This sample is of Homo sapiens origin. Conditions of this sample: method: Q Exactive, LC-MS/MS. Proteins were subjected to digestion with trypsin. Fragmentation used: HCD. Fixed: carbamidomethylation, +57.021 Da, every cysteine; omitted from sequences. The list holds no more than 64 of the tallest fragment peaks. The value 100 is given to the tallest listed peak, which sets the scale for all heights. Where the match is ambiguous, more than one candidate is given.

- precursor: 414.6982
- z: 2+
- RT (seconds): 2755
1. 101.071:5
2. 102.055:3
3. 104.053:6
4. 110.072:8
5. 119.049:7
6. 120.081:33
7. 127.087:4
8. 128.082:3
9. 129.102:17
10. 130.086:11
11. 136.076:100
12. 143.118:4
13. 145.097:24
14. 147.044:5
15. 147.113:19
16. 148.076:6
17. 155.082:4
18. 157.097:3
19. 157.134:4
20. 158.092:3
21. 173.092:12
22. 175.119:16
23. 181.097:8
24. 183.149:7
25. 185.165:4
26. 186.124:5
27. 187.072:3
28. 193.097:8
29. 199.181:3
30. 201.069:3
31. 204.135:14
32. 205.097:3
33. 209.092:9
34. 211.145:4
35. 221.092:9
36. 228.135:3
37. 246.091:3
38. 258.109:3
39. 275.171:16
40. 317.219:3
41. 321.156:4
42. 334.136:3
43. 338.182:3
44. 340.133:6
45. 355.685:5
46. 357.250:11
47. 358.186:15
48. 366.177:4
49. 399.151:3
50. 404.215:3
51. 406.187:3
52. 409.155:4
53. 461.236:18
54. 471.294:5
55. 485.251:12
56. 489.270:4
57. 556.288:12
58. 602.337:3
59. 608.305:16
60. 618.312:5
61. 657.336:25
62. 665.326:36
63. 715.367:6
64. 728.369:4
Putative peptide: YGFGEAGK
Confidence in the match: high, 99%
Close rivals: none
Monoisotopic mass: 827.3814 Da; Precursor mass error: +0.6 ppm; Intensity explained: 52%; Cleavages seen: 7 of 7; Organism: Homo sapiens; Measured neutral mass: 827.382 Da; Residues the ladder does not order: none
Matched peaks: 147.113 y1, 204.135 y2, 275.171 y3, 404.215 y4, 461.236 y5, 608.305 y6, 665.326 y7, 221.092 b2, 129.102 y1-H2O, 130.086 y1-NH3, 186.124 y2-H2O, 193.097 a2, 406.187 precursor-NH3++, 187.072 internal GE, 205.097 internal GF, 258.109 internal GEA, 102.055 immonium E, 120.081 immonium F, 136.076 immonium Y